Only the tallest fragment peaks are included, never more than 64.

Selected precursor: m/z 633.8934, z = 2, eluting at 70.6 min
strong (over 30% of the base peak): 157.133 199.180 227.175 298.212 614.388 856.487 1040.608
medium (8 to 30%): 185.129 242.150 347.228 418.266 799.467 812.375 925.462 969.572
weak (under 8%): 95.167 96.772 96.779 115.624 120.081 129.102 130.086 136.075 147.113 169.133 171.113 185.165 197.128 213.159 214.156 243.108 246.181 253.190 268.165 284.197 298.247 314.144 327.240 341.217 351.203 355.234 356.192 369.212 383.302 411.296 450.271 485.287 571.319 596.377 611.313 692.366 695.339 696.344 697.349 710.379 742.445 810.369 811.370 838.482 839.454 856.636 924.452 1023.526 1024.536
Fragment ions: 129.102 (y1-18); 130.086 (y1-17); 147.113 (y1); 157.133 (internal-LA-28); 169.133 (internal-PV-28); 171.113 (internal-IG); 185.129 (internal-LA); 197.128 (internal-PV); 199.180 (a2); 227.175 (b2); 242.150 (internal-AIG); 243.108 (internal-GGQ); 246.181 (y2); 268.165 (internal-PVA); 298.212 (b3); 347.228 (y3); 355.234 (internal-LAIG); 356.192 (internal-IGGQ); 369.212 (internal-PVAT); 383.302 (a4); 411.296 (b4); 418.266 (y4); 485.287 (y10^2); 596.377 (y6-18); 614.388 (y6); 742.445 (y7); 799.467 (y8); 838.482 (y9-18); 839.454 (y9-17); 856.487 (y9); 969.572 (y10); 1040.608 (y11)
Top hit: LLAIGGQPVATVK
How sure: 0.99
Mods: none
Molecular formula: C58H103N15O16
Mass error: +1.2 ppm
Backbone bonds with an ion: 10 of 12
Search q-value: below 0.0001
Protein: Metalloregulation DNA-binding stress protein (mrgA, P37960)
Taxon: Bacillus subtilis
Precursor neutral mass: 1265.772 Da

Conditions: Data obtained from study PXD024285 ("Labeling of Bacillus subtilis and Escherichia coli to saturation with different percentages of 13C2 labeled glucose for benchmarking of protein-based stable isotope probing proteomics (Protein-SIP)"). Species listed for the study: Escherichia coli and Bacillus subtilis subsp. subtilis 6051-HGW. Experimental condition: strain: ATCC 6051; material: cells; medium: Bacillus minimal medium with glucose; treatment: glucose-2-13C labeling; dose: 0% 13C2 glucose (natural abundance). The protein sample was treated with trypsin for digestion. MS/MS on Q Exactive Plus, fragmentation by HCD.